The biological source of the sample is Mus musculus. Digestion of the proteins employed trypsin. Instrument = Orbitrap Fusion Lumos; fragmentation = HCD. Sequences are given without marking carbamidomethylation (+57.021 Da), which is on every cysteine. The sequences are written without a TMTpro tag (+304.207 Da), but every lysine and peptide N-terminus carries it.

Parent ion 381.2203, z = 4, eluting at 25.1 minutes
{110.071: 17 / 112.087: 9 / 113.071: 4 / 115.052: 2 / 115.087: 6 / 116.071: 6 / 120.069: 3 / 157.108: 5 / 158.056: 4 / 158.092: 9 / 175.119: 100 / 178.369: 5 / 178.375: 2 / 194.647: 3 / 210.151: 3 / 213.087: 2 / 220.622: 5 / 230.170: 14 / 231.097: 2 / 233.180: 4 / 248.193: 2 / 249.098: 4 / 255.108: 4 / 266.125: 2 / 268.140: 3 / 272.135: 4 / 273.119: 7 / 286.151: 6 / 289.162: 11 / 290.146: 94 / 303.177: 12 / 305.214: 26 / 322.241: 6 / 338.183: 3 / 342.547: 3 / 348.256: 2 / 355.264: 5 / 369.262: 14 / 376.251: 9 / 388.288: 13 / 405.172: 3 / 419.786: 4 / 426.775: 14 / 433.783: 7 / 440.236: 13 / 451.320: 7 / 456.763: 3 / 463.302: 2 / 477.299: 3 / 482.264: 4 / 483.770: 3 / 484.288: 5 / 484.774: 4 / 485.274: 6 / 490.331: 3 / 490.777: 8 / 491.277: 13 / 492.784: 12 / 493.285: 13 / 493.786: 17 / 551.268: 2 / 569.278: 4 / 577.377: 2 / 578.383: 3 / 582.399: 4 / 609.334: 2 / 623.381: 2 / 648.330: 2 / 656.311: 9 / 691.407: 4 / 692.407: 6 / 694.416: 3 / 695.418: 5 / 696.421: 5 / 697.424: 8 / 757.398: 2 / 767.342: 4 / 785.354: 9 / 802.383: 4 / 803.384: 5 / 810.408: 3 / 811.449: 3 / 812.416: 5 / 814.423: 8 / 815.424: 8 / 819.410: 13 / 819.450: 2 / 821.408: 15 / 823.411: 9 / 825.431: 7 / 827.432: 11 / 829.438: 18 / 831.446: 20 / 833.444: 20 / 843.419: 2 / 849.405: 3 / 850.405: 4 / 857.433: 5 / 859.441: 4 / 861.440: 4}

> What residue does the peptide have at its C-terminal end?
R = arginine.

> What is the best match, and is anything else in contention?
{"KESEHQR": "high, 99%"}

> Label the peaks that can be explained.
y1 (175.12), y2 (303.18), y3 (440.24), y3²⁺ (220.62), y4 (569.28), y5 (656.31), y6 (785.35), b1²⁺ (369.26), b2²⁺ (433.78), b3²⁺ (477.30), y1-H2O (157.11), y1-NH3 (158.09), y2-NH3 (286.15), y4-H2O (551.27), y6-H2O (767.34), immonium H (110.07), immonium R-NH3 (112.09), whole tag (305.21)

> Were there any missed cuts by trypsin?
Missed cleavages: 1; C-terminal to K1.

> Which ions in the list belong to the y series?
y1, y2, y3, y4, y5 and y6.

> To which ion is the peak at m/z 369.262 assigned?
m/z 369.262 corresponds to b1²⁺, i.e. the first residue (K), charge 2+.

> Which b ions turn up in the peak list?
b1, b2 and b3.